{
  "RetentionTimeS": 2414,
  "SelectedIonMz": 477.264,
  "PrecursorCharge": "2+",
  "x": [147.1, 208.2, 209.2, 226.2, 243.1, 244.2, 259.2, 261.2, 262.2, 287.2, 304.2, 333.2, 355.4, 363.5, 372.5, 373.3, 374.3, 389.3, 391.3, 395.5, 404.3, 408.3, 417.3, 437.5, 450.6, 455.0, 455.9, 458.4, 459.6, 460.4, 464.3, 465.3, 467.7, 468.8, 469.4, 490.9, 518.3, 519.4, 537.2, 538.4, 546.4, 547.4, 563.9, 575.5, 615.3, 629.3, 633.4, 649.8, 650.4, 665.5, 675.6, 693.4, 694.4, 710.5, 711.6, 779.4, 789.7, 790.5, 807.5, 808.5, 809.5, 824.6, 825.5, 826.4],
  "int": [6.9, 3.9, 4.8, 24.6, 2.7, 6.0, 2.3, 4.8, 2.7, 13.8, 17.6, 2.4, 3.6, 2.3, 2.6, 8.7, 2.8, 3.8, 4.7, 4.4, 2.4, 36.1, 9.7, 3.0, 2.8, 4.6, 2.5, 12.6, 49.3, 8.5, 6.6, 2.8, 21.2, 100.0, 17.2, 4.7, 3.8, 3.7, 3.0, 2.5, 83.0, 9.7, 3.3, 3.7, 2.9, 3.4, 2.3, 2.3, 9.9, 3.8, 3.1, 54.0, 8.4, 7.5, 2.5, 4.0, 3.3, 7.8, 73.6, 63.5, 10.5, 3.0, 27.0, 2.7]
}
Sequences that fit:
1. FRIEFNK - fairly high, 95%
Mods: none; Cleavages seen: 5 of 6; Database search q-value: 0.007
Matched peaks:
546.4 → b4
807.5 → b6
693.4 → b5
408.3 → y3
304.2 → b2
287.2 → b2-NH3
650.4 → y5
547.4 → b4 M+1
417.3 → b3
694.4 → b5 M+1
790.5 → b6-NH3
147.1 → y1
244.2 → y2-NH3
261.2 → y2
391.3 → y3-NH3
665.5 → a5
389.3 → a3
518.3 → a4
633.4 → y5-NH3

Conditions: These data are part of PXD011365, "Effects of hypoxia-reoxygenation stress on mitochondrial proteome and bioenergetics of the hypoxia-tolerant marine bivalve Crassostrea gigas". The sample was taken from Magallana gigas. Enzyme used for proteolysis: trypsin. Tandem mass spectra were obtained by CID. Fragments were measured at unit resolution, so match them within 0.5 m/z.